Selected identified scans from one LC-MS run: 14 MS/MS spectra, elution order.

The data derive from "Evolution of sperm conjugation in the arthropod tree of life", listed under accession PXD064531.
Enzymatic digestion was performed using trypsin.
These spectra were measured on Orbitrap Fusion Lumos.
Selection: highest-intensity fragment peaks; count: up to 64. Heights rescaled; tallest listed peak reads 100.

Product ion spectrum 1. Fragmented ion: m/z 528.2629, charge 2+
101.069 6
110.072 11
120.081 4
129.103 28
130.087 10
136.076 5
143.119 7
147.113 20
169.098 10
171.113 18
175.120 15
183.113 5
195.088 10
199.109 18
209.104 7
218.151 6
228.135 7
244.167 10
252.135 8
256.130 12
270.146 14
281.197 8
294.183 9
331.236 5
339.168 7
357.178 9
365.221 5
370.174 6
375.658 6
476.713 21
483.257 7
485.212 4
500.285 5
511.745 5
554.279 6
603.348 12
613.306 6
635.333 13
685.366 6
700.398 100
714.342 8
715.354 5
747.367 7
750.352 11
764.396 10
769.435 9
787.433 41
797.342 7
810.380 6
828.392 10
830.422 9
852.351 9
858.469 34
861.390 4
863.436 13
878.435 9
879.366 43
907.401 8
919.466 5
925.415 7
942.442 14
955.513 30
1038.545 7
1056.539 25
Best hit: INQSTM(ox)AFK
Confidence: 90%
Peak assignments:
129.103  y1-H2O
147.113  y1
942.442  y8
764.396  y7-CH4SO
828.392  y7
130.087  y1-NH3
294.183  y2
339.168  b3-NH3
925.415  y8-NH3
228.135  b2
810.380  y7-H2O
613.306  y5
365.221  y3
120.081  Imm-F

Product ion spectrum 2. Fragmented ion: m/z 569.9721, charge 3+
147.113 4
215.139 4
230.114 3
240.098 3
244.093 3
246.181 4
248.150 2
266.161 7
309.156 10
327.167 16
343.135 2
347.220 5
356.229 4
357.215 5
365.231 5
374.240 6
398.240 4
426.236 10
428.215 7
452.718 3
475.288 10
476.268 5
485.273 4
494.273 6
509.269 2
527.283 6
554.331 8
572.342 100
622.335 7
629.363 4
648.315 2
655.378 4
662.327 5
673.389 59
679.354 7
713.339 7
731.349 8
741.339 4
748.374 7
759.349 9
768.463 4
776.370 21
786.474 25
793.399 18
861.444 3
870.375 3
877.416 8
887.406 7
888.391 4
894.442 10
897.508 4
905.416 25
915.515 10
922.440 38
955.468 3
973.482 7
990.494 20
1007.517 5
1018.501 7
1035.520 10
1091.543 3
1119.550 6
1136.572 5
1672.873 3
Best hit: HKVEQGNELTPTQVK
Confidence: 99%
Peak assignments:
572.342  y5
673.389  y6
922.440  b8
786.474  y7
905.416  b8-NH3
776.370  b7-NH3
793.399  b7
327.167  int PTQ
426.236  int PTQV
475.288  y4
1035.520  b9
309.156  int PTQ-H2O
894.442  a8
915.515  y8
554.331  y5-H2O
1018.501  b9-NH3
266.161  b2
622.335  b5
428.215  int TPTQ
679.354  b6
374.240  y3
494.273  b4
1119.550  b10-NH3
357.215  y3-NH3
662.327  b6-NH3
1136.572  b10
365.231  b3
347.220  b3-H2O
246.181  y2
655.378  y6-H2O
356.229  y3-H2O
768.463  y7-H2O
897.508  y8-H2O
485.273  int KVEQ
215.139  int LT
147.113  y1
452.718  b8-H2O²⁺
230.114  int TQ
244.093  int NE
248.150  b2-H2O

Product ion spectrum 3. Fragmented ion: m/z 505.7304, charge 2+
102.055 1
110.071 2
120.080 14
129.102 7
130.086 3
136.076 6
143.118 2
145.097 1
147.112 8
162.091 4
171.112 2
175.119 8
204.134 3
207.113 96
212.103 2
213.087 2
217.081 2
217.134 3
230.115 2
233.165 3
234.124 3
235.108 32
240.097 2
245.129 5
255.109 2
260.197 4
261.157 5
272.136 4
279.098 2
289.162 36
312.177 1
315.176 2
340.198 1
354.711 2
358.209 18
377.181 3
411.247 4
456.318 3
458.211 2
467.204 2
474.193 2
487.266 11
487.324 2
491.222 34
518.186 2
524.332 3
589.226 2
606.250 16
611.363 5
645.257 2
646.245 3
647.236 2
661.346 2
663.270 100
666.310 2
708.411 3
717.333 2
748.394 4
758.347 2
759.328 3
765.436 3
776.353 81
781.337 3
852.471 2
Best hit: SFLGDSDNR
Confidence: 99%
Peak assignments:
663.270  y6
207.113  a2
776.353  y7
289.162  y2
491.222  y4
235.108  b2
606.250  y5
120.080  Imm-F
175.119  y1
272.136  y2-NH3
759.328  y7-NH3
646.245  y6-NH3
645.257  y6-H2O
474.193  y4-NH3
171.112  int LG
589.226  y5-NH3
143.118  int LG-CO
758.347  y7-H2O

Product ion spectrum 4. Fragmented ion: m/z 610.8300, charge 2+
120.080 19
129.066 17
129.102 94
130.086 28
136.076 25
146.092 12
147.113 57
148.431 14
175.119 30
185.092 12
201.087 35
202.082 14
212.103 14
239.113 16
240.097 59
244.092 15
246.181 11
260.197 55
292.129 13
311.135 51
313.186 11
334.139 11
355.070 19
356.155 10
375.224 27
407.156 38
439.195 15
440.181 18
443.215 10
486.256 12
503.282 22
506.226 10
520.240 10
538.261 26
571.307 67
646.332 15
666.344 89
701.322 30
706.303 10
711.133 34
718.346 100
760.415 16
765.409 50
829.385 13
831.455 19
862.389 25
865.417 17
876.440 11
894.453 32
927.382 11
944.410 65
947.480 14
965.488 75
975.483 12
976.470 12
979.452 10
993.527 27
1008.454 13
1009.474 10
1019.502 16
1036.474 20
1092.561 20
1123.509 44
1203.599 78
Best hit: KEQEEAFLVK
Confidence: 90%
Peak assignments:
129.102  y1-H2O
147.113  y1
130.086  y1-NH3
538.261  y9-NH3²⁺
862.389  b7
1092.561  y9
120.080  Imm-F
947.480  a8
975.483  b8
246.181  y2
Looks chimeric with: QQAEVYQDLK (2+, m/z 611.31): y2 260.197, y3 375.224, y4 503.282, y5 666.344, y6 765.409, y7 894.453, y8 965.488

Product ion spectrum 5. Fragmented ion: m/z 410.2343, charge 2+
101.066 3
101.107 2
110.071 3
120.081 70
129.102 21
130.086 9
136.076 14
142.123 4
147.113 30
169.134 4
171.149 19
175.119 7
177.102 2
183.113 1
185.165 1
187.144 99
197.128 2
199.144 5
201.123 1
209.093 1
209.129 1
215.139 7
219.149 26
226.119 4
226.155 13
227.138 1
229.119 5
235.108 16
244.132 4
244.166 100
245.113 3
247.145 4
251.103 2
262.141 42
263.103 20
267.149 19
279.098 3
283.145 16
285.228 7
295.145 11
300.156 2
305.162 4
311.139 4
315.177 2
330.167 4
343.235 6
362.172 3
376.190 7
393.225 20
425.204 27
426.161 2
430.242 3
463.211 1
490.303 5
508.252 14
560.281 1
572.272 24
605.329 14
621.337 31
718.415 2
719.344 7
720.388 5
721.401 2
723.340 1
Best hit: TLDFVPK
Confidence: 99%
Peak assignments:
244.166  y2
187.144  a2
120.081  Imm-F
147.113  y1
219.149  int FV-CO
129.102  y1-H2O
263.103  int DF
235.108  int DF-CO
605.329  y5
226.155  y2-H2O
130.086  y1-NH3
215.139  b2
376.190  int LDF
343.235  y3
229.119  int LD
490.303  y4
330.167  b3
247.145  int FV
362.172  int DFV
101.107  Imm-K
197.128  b2-H2O
718.415  y6
201.123  int LD-CO
227.138  y2-NH3

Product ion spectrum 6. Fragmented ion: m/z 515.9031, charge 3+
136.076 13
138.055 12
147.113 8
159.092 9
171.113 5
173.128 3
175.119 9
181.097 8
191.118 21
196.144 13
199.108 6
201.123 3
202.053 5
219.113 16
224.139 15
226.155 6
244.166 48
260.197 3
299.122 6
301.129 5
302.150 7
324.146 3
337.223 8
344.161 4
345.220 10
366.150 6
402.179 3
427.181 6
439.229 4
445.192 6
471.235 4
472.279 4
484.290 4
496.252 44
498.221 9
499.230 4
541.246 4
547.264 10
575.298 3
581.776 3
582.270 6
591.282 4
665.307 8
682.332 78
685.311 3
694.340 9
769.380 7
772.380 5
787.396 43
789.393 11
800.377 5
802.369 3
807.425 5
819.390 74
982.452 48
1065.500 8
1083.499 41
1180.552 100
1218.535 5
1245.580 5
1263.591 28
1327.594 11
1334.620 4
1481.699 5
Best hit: FAM(ox)PTYHWGYTR
Confidence: 99%
Peak assignments:
1180.552  y9
682.332  y5
819.390  y6
982.452  y7
496.252  y4
1083.499  y8
1263.591  y10-CH4SO
191.118  a2
219.113  b2
136.076  Imm-Y
1327.594  y10
159.092  Imm-W
175.119  y1
665.307  y5-NH3
181.097  int PT-H2O
1065.500  y8-H2O
302.150  b3-CH4SO
445.192  b4-H2O
366.150  b3
582.270  y9-NH3²⁺
199.108  int PT
800.377  b7-CH4SO
301.129  int YH
171.113  int PT-CO
1334.620  y11-CH4SO
499.230  int PTYH
439.229  y3
685.311  int PTYHW
802.369  y6-NH3
324.146  int HW
581.776  y9-H2O²⁺
402.179  int TYH

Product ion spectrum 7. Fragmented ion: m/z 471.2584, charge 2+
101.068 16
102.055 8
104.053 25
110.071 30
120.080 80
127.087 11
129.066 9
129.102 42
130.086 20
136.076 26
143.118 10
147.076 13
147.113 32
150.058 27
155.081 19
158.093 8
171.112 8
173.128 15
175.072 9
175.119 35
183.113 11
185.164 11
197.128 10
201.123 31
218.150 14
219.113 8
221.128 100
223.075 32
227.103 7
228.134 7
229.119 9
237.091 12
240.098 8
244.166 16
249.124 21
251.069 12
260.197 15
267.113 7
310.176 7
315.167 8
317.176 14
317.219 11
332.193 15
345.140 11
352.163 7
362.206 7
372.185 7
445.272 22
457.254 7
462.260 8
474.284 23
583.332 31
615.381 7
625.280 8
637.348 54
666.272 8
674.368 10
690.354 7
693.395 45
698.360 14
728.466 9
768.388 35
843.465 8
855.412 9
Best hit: TFTFLNAK
Confidence: 99%
Peak assignments:
221.128  a2
120.080  Imm-F
693.395  y6
129.102  y1-H2O
147.113  y1
201.123  y2-NH3
445.272  y4
249.124  b2
130.086  y1-NH3
332.193  y3
218.150  y2
315.167  y3-NH3
362.206  int TFL

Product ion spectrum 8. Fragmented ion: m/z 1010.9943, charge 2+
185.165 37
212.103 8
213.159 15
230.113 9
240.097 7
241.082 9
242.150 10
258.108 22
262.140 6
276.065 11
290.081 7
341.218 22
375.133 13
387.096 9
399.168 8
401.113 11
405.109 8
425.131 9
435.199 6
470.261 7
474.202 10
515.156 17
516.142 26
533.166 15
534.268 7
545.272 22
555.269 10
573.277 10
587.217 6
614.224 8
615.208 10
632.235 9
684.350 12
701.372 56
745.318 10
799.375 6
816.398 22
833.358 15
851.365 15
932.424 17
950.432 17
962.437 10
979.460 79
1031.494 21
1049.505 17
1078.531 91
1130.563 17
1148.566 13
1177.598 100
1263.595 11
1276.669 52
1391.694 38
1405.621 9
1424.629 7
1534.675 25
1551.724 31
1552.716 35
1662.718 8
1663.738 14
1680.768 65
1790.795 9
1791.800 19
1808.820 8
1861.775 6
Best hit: VIQEC(cam)DVVVYDRPWDK
Confidence: 99%
Peak assignments:
1177.598  y9
1078.531  y8
979.460  y7
1680.768  y13
701.372  y5
1276.669  y10
1391.694  y11
185.165  a2
1552.716  y12+i
1551.724  y12
341.218  b3
258.108  int QE
816.398  y6
545.272  y4
1791.800  y14-NH3
213.159  b2
533.166  int QEC(cam)D
1663.738  y13-NH3
375.133  int C(cam)DV
684.350  y5-NH3
276.065  int C(cam)D
242.150  int IQ
555.269  int DRPW
962.437  y7-NH3
745.318  b6
474.202  int C(cam)DVV
387.096  int EC(cam)D-H2O
230.113  int QE-CO
1808.820  y14
399.168  int PWD
405.109  int EC(cam)D
240.097  int QE-H2O
534.268  int VYDR
470.261  b4
290.081  int EC(cam)
262.140  y2
799.375  y6-NH3
435.199  int YDR

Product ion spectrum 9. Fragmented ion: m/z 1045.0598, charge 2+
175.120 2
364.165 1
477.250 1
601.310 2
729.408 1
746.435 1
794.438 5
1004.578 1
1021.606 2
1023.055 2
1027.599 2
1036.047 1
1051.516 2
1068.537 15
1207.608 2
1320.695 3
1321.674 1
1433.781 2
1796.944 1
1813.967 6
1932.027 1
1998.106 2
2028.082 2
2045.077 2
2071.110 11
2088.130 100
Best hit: KFPEHLLRPPC(cam)LPGGGTGR
Confidence: 90%
Peak assignments:
1068.537  y11
1813.967  y17
794.438  y15²⁺
1320.695  y13-NH3
1021.606  b8
1051.516  y11-NH3
1433.781  y14-NH3
175.120  y1
601.310  y7
1207.608  y12-NH3
1796.944  y17-NH3
364.165  int PEH
746.435  int PEHLLR
477.250  int PEHL
1004.578  b8-NH3

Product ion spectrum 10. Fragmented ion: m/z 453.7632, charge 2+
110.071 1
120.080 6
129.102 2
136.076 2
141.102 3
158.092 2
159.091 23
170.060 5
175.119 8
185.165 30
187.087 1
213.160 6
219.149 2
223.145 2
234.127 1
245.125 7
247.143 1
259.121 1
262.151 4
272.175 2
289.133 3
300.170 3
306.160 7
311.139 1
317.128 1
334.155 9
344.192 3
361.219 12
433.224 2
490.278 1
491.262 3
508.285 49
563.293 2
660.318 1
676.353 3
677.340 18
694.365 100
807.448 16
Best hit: VLWFVSR
Confidence: 99%
Peak assignments:
694.365  y5
508.285  y4
185.165  a2
159.091  Imm-W
677.340  y5-NH3
807.448  y6
361.219  y3
334.155  int WF
175.119  y1
245.125  y2-NH3
306.160  int WF-CO
213.160  b2
120.080  Imm-F
262.151  y2
344.192  y3-NH3
300.170  int LW
676.353  y5-H2O
491.262  y4-NH3
433.224  int WFV
272.175  int LW-CO
219.149  int FV-CO
158.092  y1-NH3
490.278  y4-H2O
247.143  int FV

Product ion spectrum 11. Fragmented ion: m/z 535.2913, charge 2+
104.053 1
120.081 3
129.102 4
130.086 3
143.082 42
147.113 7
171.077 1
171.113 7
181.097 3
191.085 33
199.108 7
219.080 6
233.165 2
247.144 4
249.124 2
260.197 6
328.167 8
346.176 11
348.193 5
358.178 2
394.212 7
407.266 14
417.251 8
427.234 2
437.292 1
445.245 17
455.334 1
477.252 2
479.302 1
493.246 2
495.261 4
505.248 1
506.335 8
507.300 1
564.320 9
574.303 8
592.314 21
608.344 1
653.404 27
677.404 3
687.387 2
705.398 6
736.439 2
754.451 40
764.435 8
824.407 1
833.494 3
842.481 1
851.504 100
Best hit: AM(ox)PTFVFIK
Confidence: 99%
Peak assignments:
851.504  y7
754.451  y6
191.085  a2
653.404  y5
592.314  int PTFVF
445.245  int PTFV
407.266  y3
346.176  int PTF
328.167  int PTF-H2O
417.251  y7-H2O²⁺
506.335  y4
171.113  int PT-CO
147.113  y1
199.108  int PT
394.212  int FVF
705.398  int PTFVFI
219.080  b2
260.197  y2
348.193  int TFV
129.102  y1-H2O
247.144  int FV
495.261  int TFVF
120.081  Imm-F
181.097  int PT-H2O
130.086  y1-NH3
833.494  y7-H2O
736.439  y6-H2O
249.124  int TF
104.053  Imm-M
507.300  int FVFI

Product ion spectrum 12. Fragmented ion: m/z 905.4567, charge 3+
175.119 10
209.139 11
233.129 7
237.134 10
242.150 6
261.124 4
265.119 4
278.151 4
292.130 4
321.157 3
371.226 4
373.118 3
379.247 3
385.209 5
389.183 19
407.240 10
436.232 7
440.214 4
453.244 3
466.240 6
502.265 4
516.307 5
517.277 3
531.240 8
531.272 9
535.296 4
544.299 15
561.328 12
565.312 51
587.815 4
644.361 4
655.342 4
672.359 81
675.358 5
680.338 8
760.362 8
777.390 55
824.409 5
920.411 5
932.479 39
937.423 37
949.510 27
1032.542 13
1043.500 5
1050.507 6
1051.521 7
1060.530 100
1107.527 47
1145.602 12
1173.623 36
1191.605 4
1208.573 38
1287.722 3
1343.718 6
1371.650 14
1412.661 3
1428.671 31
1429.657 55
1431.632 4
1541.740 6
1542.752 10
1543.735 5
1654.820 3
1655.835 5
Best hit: HVGLHQPYQLIGYTGLC(cam)PDVQYR
Confidence: 99%
Peak assignments:
1060.530  b9
672.359  b6
777.390  y6
565.312  y4
1107.527  y9
932.479  b8
1208.573  y10
937.423  y7
1173.623  b10
1428.671  y12
389.183  int QPY
544.299  b5
1371.650  y11
1032.542  a9
209.139  a2
407.240  b4
1542.752  y13+i
237.134  b2
175.119  y1
760.362  y6-NH3
680.338  y5
436.232  int GLHQ
233.129  int PY-CO
1343.718  b12
1541.740  y13
242.150  int QL
466.240  y3
1050.507  y8
824.409  b15-NH3²⁺
1043.500  b9-NH3
385.209  b7²⁺
1655.835  y14+i
516.307  a5
261.124  int PY
644.361  a6
502.265  int PYQL
265.119  int YT
292.130  int YQ
655.342  b6-NH3
440.214  int PDVQ
373.118  int C(cam)PD
379.247  a4
321.157  y2-NH3
1654.820  y14

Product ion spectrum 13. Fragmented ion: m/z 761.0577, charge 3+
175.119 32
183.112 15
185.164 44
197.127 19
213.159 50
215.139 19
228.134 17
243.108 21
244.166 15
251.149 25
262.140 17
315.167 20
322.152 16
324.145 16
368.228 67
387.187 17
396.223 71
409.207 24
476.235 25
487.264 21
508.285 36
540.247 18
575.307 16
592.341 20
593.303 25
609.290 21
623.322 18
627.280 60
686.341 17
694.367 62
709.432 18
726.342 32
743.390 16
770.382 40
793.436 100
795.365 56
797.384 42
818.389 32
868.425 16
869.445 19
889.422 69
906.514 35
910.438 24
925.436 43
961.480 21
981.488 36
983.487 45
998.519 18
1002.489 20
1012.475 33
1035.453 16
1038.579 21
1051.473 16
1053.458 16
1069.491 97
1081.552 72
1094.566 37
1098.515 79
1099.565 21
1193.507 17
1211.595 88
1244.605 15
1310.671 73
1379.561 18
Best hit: LHIQMAVLMGANLANEVAEEK
Confidence: 99%
Peak assignments:
793.436  b7
889.422  y8
694.367  b6
1094.566  b10
906.514  b8
818.389  y7
476.235  y4
251.149  b2
243.108  int GAN
623.322  b5
686.341  y6-H2O
387.187  y3-H2O
575.307  y5
1244.605  y12

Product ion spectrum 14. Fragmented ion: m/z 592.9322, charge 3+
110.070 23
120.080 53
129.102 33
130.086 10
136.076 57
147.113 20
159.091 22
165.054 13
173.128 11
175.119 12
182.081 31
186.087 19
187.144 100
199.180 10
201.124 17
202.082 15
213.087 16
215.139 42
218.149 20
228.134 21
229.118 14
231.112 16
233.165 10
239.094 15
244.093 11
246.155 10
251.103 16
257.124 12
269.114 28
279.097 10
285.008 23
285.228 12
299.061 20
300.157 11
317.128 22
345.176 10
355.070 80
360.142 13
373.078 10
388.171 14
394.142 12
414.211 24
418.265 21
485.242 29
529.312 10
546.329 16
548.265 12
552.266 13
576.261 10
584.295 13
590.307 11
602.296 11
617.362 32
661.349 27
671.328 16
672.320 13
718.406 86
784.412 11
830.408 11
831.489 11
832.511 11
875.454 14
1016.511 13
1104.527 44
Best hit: YDFMDVMDVANLDTK
Confidence: 90%
Peak assignments:
136.076  Imm-Y
120.080  Imm-F
129.102  y1-H2O
661.349  y6
147.113  y1
251.103  a2
590.307  y5
130.086  y1-NH3
279.097  b2
345.176  y3-H2O
Looks chimeric with: TIMGQALDLLTAQSIAK (3+, m/z 592.00): b2 215.139, y2 218.149, y4 418.265, b6 602.296, y6 617.362, y7 718.406, b8 830.408, y8 831.489